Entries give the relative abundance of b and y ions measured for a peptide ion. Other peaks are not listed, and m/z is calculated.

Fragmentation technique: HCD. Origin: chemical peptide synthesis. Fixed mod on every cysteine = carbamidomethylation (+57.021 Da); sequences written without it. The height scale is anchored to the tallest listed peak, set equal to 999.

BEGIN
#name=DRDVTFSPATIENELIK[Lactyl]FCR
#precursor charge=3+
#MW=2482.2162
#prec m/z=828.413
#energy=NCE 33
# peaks
175.119 : 203 = y(1),
272.135 : 30 = b(2),
294.143 : 4 = b(5)++,
341.671 : 4 = y(4)++,
387.162 : 52 = b(3),
411.193 : 38 = b(7)++,
459.719 : 39 = b(8)++,
486.231 : 127 = b(4),
495.238 : 41 = b(9)++,
545.762 : 96 = b(10)++,
587.278 : 140 = b(5),
602.304 : 15 = b(11)++,
666.825 : 29 = b(12)++,
723.847 : 13 = b(13)++,
734.347 : 327 = b(6),
788.368 : 210 = b(14)++,
821.379 : 999 = b(7),
989.469 : 406 = b(9),
1049.038 : 30 = y(17)++,
1090.516 : 475 = b(10),
1203.600 : 200 = b(11),
1332.643 : 184 = b(12),
1446.686 : 33 = b(13),
1575.729 : 85 = b(14),
1688.813 : 32 = b(15),
1801.897 : 29 = b(16)
END

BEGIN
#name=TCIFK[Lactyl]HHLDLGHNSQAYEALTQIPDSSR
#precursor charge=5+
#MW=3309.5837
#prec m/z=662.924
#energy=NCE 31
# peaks
175.119 : 134 = y(1),
262.151 : 3 = y(2),
281.135 : 313 = y(5)++,
337.677 : 21 = y(6)++,
349.183 : 163 = y(3),
361.681 : 97 = b(5)++,
375.170 : 7 = b(3),
452.230 : 5 = y(8)++,
464.210 : 39 = y(4),
498.740 : 2 = b(7)++,
511.254 : 2 = b(12)+++,
561.263 : 999 = y(5),
612.795 : 34 = b(9)++,
620.965 : 17 = b(15)+++,
674.347 : 133 = y(6),
690.344 : 25 = y(12)++,
697.848 : 23 = b(11)++,
722.354 : 4 = b(5),
742.013 : 35 = b(18)+++,
789.892 : 13 = y(14)++,
802.405 : 65 = y(7),
823.399 : 19 = b(13)++,
859.413 : 65 = b(6),
903.453 : 30 = y(8),
958.958 : 10 = y(17)++,
987.469 : 12 = y(18)++,
1016.537 : 2 = y(9),
1109.556 : 14 = b(8),
1255.100 : 29 = b(21)++
END

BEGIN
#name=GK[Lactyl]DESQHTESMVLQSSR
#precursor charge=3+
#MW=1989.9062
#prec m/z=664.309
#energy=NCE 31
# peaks
175.119 : 357 = y(1),
187.090 : 9 = b(3)++,
258.145 : 999 = b(2),
262.151 : 108 = y(2),
295.666 : 28 = y(5)++,
349.183 : 189 = y(3),
373.172 : 162 = b(3),
427.686 : 23 = b(7)++,
477.242 : 425 = y(4),
502.214 : 8 = b(4),
586.247 : 16 = b(10)++,
590.326 : 619 = y(5),
637.812 : 111 = y(11)++,
651.767 : 29 = b(11)++,
689.394 : 263 = y(6),
701.301 : 35 = b(12)++,
745.357 : 170 = y(13)++,
809.878 : 55 = y(14)++,
820.435 : 68 = y(7),
854.364 : 38 = b(7),
867.392 : 923 = y(15)++,
907.467 : 209 = y(8),
955.412 : 8 = b(8),
967.450 : 12 = y(16)++,
1036.509 : 118 = y(9),
1084.454 : 42 = b(9),
1137.557 : 145 = y(10),
1171.486 : 71 = b(10),
1274.616 : 67 = y(11),
1302.527 : 120 = b(11)
END

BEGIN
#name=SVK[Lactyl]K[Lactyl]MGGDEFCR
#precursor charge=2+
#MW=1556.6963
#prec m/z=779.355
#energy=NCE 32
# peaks
175.119 : 685 = y(1),
187.108 : 211 = b(2),
387.224 : 999 = b(3),
587.340 : 336 = b(4),
611.261 : 15 = y(4),
686.305 : 26 = y(10)++,
718.380 : 44 = b(5),
783.309 : 175 = y(6),
832.423 : 60 = b(7),
840.331 : 412 = y(7),
1371.603 : 47 = y(10)
END

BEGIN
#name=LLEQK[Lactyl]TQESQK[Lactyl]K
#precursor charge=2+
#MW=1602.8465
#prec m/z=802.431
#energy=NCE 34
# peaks
147.113 : 209 = y(1),
227.175 : 513 = b(2),
347.229 : 488 = y(2),
356.218 : 150 = b(3),
475.287 : 113 = y(3),
484.277 : 94 = b(4),
560.796 : 22 = y(8)++,
562.320 : 581 = y(4),
624.825 : 25 = y(9)++,
684.393 : 66 = b(5),
691.362 : 386 = y(5),
785.440 : 40 = b(6),
819.421 : 289 = y(6),
920.468 : 999 = y(7),
1120.584 : 489 = y(8),
1248.643 : 179 = y(9),
1377.686 : 319 = y(10),
1490.770 : 27 = y(11)
END

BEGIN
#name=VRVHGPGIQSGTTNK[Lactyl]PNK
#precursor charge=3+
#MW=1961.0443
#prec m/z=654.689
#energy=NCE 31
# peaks
147.113 : 999 = y(1),
246.656 : 58 = b(4)++,
352.204 : 488 = b(7)++,
358.208 : 420 = y(3),
387.211 : 33 = y(6)++,
408.746 : 353 = b(8)++,
472.775 : 928 = b(9)++,
492.304 : 273 = b(4),
544.802 : 86 = b(11)++,
549.326 : 229 = b(5),
558.325 : 56 = y(4),
573.791 : 115 = y(10)++,
595.325 : 29 = b(12)++,
630.333 : 14 = y(11)++,
672.367 : 84 = y(5),
703.400 : 100 = b(7),
707.370 : 26 = y(13)++,
735.881 : 41 = y(14)++,
773.415 : 109 = y(6),
802.929 : 158 = b(15)++,
804.410 : 28 = y(15)++,
816.484 : 290 = b(8),
874.463 : 61 = y(7),
931.484 : 362 = y(8),
944.542 : 24 = b(9),
1018.516 : 371 = y(9),
1088.596 : 23 = b(11),
1316.680 : 68 = y(12)
END

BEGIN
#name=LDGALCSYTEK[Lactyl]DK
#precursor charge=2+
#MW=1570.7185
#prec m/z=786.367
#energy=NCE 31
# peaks
147.113 : 463 = y(1),
229.118 : 517 = b(2),
262.140 : 258 = y(2),
286.140 : 695 = b(3),
357.177 : 602 = b(4),
428.208 : 50 = y(6)++,
462.256 : 268 = y(3),
470.261 : 215 = b(5),
591.298 : 180 = y(4),
643.800 : 33 = y(10)++,
692.346 : 361 = y(5),
717.324 : 15 = b(7),
855.409 : 373 = y(6),
942.441 : 999 = y(7),
981.435 : 16 = b(9),
1343.615 : 52 = y(11)
END

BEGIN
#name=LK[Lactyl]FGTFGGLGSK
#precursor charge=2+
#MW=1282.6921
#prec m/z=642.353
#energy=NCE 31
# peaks
147.113 : 230 = y(1),
234.145 : 43 = y(2),
291.166 : 126 = y(3),
314.207 : 649 = b(2),
404.250 : 42 = y(4),
412.219 : 6 = y(9)++,
412.221 : 6 = b(7)++,
461.272 : 338 = y(5),
461.276 : 338 = b(3),
485.753 : 3 = y(10)++,
518.293 : 153 = y(6),
518.297 : 153 = b(4),
585.811 : 69 = y(11)++,
665.362 : 138 = y(7),
766.409 : 120 = y(8),
766.413 : 120 = b(6),
823.431 : 465 = y(9),
823.435 : 465 = b(7),
880.456 : 3 = b(8),
970.499 : 999 = y(10),
993.540 : 45 = b(9)
END

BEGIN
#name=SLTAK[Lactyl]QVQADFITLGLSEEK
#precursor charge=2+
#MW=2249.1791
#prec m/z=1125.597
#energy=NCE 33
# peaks
147.113 : 676 = y(1),
201.123 : 320 = b(2),
302.171 : 274 = b(3),
373.208 : 319 = b(4),
492.230 : 451 = y(4),
662.336 : 824 = y(6),
775.409 : 452 = y(14)++,
775.420 : 452 = y(7),
876.467 : 999 = y(8),
1136.620 : 442 = y(10),
1251.647 : 412 = y(11),
1450.742 : 679 = y(13),
1549.811 : 473 = y(14)
END